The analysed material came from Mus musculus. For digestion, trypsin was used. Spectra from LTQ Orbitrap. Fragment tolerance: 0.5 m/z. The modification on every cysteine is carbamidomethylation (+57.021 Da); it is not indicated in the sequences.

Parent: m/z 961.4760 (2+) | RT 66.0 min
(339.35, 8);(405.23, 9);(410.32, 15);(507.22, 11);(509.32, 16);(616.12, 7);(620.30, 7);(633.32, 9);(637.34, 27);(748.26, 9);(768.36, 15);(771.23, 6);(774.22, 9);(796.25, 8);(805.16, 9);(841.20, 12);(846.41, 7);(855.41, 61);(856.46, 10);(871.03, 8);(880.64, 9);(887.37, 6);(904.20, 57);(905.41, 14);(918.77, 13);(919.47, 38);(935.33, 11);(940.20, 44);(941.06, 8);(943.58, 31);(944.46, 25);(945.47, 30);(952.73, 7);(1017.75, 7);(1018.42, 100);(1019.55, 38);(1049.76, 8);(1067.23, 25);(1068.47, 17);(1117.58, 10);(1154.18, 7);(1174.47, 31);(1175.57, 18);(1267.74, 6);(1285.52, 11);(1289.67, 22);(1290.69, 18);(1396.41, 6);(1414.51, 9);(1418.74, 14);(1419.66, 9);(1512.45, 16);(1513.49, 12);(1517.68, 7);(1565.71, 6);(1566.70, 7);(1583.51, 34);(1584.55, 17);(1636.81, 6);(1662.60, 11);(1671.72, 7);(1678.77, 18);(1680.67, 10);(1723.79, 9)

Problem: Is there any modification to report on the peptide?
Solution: Yes: a heavy SILAC label on R17.

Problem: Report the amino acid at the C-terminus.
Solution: R, arginine.

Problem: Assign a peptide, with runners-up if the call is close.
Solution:
  LQYVEDGVYSMQVASAR[Label:13C(6)]: 99%

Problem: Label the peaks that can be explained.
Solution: 339.35 (y3), 405.23 (b3), 410.32 (y4), 509.32 (y5), 616.12 (b5-NH3), 620.30 (y6-NH3), 633.32 (b5), 637.34 (y6), 748.26 (b6), 768.36 (y7), 805.16 (b7), 841.20 (y15²⁺), 855.41 (y8), 856.46 (y8 M+1), 887.37 (b8-NH3), 904.20 (b8), 1018.42 (y9), 1019.55 (y9 M+1), 1067.23 (b9), 1117.58 (y10), 1174.47 (y11), 1175.57 (y11 M+1), 1267.74 (b11-H2O), 1285.52 (b11), 1289.67 (y12), 1290.69 (y12 M+1), 1396.41 (b12-NH3), 1418.74 (y13), 1419.66 (y13 M+1), 1512.45 (b13), 1513.49 (b13 M+1), 1517.68 (y14), 1565.71 (b14-H2O), 1566.70 (b14-NH3), 1583.51 (b14), 1584.55 (b14 M+1), 1680.67 (y15), 1723.79 (b16-H2O)

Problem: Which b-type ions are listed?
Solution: b3, b5, b6, b7, b8, b9, b11, b13 and b14.